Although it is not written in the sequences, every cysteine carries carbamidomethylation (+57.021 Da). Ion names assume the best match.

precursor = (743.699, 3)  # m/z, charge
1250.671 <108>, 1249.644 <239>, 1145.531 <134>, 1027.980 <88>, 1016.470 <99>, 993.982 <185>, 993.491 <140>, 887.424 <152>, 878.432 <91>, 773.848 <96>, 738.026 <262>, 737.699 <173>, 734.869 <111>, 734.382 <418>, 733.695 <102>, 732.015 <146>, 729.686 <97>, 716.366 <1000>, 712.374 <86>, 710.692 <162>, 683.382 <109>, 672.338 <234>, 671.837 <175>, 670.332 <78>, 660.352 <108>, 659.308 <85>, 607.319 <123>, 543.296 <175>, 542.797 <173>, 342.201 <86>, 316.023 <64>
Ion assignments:
mz,ion
683.382,y7
342.201,y7(2+)
542.797,y11(2+)
607.319,y12(2+) +E
671.837,y13(2+) +E
993.491,y20(2+)
659.308,b7
887.424,b9 +LD
1016.470,b10 +E
773.848,b15(2+)
1027.980,b21(2+)
737.699,p-18(3+)
738.026,p-17(3+)
543.296,y11(2+) 13C
672.338,y13(2+) 13C
Best hit: SRGSSPSLDEETGSRPAPVSGR
P(correct): 0.90
Calculated monoisotopic mass: 2228.0782 Da
Source protein: Serine/threonine protein kinase (MXAN_4700, Q1D3A7)
Position in protein: 487-508
Organism: Myxococcus xanthus
Observed mass: 2228.075 Da
Order not shown by the fragments: S1-R2, G3-S7, L8-D9, T12-R15, P16-G21

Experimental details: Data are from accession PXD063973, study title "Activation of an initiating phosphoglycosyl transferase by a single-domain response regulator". The material is from Myxococcus xanthus DK 1622. Recorded for this sample: strain: DK1622 background; material: cells. Protein cleavage by trypsin. Fragmentation was carried out by HCD, with Orbitrap Exploris 480 as the instrument.